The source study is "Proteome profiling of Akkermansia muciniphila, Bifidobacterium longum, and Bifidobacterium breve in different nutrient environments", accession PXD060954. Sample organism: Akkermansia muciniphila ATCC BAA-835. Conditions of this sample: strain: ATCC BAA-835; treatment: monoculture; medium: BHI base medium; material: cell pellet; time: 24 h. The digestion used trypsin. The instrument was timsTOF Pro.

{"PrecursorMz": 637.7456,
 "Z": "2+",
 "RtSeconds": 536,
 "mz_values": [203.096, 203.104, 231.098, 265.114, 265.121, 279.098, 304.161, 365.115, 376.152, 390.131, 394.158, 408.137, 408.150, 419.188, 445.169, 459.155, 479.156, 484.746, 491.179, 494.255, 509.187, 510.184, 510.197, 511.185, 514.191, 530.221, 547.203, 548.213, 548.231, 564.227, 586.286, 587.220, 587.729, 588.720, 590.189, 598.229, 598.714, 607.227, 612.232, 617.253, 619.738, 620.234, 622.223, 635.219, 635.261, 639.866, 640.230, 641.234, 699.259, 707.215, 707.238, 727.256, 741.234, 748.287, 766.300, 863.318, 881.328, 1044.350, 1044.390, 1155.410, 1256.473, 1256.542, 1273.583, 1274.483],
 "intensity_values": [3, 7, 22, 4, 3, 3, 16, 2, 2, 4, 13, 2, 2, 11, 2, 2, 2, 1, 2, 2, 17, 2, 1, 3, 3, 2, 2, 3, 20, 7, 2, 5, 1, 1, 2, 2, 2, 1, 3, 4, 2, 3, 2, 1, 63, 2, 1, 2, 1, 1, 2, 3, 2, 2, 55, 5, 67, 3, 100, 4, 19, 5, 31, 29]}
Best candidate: TEYDMSEDER
Conf.: 0.99
Other candidates: none close
Elemental formula: C50H75N13O24S
Precursor error: -0.2 ppm
Bonds covered: 8 of 9
From protein: CTP synthase (pyrG, B2ULX0)
Protein positions: 212-221
Organism: Akkermansia muciniphila
Order taken from the database: E9-R10
Identified fragments: [(203.10, "a2+"), (231.10, "b2+"), (279.10, "internal YD"), (304.16, "y2+"), (376.15, "b3-H2O+"), (390.13, "internal EYD-H2O"), (394.16, "b3+"), (408.14, "internal EYD"), (419.19, "y3+"), (491.18, "b4-H2O+"), (509.19, "b4+"), (514.19, "y8-NH3++"), (530.22, "y4-H2O+"), (548.23, "y4+"), (587.22, "y9++"), (612.23, "a5+"), (617.25, "y5-H2O+"), (622.22, "b5-H2O+"), (635.26, "y5+"), (640.23, "b5+"), (699.26, "a6+"), (727.26, "b6+"), (748.29, "y6-H2O+"), (766.30, "y6+"), (863.32, "y7-H2O+"), (881.33, "y7+"), (1044.39, "y8+"), (1155.41, "y9-H2O+"), (1274.48, "precursor+")]